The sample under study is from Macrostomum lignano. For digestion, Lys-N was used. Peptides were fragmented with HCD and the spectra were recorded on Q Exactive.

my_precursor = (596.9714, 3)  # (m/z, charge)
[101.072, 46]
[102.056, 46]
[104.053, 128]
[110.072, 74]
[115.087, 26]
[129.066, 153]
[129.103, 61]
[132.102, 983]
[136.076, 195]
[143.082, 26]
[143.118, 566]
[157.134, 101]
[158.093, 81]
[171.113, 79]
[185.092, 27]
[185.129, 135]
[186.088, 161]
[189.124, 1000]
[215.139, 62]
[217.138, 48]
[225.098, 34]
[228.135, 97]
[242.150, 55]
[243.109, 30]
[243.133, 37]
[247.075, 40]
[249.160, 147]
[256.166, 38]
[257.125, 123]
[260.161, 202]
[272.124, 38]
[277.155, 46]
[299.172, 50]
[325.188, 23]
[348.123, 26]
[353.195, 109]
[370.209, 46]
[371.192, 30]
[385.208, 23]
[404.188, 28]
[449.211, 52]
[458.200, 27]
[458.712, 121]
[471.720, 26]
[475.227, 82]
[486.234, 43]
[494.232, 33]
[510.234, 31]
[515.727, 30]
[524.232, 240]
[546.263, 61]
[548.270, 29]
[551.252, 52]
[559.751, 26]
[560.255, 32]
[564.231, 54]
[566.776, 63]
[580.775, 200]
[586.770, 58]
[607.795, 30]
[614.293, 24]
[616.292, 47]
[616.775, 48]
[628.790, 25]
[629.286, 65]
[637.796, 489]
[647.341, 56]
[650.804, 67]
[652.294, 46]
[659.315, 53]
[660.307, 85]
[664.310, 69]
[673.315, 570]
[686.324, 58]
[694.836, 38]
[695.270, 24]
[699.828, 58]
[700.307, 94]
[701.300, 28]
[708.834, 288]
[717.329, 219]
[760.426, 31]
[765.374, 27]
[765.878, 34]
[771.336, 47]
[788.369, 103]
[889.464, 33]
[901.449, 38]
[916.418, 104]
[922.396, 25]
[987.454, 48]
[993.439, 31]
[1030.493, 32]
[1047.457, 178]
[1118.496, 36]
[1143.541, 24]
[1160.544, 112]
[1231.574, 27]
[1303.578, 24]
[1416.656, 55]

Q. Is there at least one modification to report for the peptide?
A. Modifications to report: none.

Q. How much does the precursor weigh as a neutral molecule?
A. Subtract 1.00728 from the m/z and multiply the result by 3: 1787.892 Da.

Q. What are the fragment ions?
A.
101.07: internal AG-CO
104.05: immonium M
110.07: immonium H
115.09: internal AA-CO
129.07: internal AG
132.10: y1
136.08: immonium Y
143.08: internal AA
157.13: internal AI-CO
158.09: internal NA-CO
171.11: y2-H2O
185.09: internal PS
185.13: internal AI
186.09: internal NA
189.12: y2
225.10: internal SH
228.14: internal IN
242.15: y3-H2O
247.08: internal DM
256.17: internal AAI
257.13: internal NAA
260.16: y3
299.17: internal INA
348.12: internal TDM
353.20: b3
370.21: internal INAA
458.71: b8++
524.23: b9++
564.23: internal PSYTD
580.78: b10++
628.79: b11-H2O++
629.29: b11-NH3++
637.80: b11++
664.31: b12-H2O++
673.32: b12++
695.27: internal PSYTDM
699.83: b13-H2O++
708.83: b13++
765.37: b14++
765.88: b14++ M+1
916.42: b8
1047.46: b9
1160.54: b10
1416.66: b13

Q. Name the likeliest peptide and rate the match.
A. KSHPSYTDMINAAIAGL - firm

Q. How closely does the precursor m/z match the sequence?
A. Calculated m/z: 596.9698; error: +2.7 ppm.

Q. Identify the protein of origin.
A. H15 domain-containing protein (A0A1I8HP81), residues 1025 to 1041; the same sequence is also encoded elsewhere (other genes: 4).

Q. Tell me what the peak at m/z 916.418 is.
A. What appears at m/z 916.418 is b8, namely the first 8 residues (KSHPSYTD), charge 1+.